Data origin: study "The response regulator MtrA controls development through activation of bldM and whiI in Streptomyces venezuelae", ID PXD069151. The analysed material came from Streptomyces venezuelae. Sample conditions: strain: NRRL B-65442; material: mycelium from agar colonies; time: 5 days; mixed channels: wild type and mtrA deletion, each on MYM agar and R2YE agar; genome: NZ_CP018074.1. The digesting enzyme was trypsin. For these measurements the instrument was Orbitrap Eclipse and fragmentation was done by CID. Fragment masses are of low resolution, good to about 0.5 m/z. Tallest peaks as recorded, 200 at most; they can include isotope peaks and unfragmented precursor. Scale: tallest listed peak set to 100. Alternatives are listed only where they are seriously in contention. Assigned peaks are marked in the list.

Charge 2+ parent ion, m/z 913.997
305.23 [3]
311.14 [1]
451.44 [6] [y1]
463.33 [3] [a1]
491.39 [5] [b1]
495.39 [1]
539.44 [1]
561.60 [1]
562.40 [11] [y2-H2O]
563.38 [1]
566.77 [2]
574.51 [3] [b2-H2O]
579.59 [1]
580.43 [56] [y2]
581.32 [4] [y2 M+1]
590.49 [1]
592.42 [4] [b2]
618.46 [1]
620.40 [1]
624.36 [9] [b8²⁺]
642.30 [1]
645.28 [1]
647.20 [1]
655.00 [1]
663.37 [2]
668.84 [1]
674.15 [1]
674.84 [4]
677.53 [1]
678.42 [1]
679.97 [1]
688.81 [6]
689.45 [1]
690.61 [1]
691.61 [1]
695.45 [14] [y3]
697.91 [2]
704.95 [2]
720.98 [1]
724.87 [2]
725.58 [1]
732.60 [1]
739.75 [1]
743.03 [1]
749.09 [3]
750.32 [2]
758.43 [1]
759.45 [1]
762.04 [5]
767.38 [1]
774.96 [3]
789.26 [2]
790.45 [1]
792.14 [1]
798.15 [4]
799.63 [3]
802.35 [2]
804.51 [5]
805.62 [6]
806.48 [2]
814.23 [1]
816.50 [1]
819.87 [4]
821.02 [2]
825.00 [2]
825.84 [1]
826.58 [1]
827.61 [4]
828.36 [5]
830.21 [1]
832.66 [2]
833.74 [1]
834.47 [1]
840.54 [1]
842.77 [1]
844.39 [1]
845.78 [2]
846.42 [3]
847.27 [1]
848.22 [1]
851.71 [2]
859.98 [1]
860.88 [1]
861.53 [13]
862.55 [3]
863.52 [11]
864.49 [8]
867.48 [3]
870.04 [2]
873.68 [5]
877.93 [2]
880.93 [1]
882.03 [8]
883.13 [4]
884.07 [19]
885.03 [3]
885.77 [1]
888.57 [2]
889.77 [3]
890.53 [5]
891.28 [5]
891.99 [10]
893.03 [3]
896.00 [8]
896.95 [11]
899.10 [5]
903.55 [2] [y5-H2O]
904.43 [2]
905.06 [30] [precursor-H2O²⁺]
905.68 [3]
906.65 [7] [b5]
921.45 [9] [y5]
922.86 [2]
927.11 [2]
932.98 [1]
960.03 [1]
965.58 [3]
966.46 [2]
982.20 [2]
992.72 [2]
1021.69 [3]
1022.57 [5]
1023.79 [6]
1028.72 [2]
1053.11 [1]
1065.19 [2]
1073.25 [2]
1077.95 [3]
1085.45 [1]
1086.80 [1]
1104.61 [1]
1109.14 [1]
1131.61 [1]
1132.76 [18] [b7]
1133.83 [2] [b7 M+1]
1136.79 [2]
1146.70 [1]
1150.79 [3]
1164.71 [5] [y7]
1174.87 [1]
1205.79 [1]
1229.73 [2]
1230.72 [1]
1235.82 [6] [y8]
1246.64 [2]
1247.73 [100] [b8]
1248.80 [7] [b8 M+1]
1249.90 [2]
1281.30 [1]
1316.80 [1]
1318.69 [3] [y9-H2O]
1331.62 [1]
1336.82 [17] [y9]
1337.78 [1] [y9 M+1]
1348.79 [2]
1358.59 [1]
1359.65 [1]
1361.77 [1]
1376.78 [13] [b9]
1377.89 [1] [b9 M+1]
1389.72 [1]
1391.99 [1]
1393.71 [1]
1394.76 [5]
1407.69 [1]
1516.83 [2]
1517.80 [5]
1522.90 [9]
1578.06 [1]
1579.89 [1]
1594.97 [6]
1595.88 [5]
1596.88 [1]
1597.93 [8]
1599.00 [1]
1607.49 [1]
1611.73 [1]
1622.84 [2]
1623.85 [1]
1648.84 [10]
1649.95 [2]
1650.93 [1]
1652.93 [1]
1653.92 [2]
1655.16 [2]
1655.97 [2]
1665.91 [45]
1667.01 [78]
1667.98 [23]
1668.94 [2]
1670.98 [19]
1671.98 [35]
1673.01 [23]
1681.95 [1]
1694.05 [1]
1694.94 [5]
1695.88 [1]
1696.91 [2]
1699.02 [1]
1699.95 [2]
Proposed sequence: (tmtpro)-WTASRPEDEK(tmtpro)
Confidence: 0.99
PTMs: a TMTpro tag on the N-terminus and a TMTpro tag on K10; Order taken from the database: S4-R5, P6-E7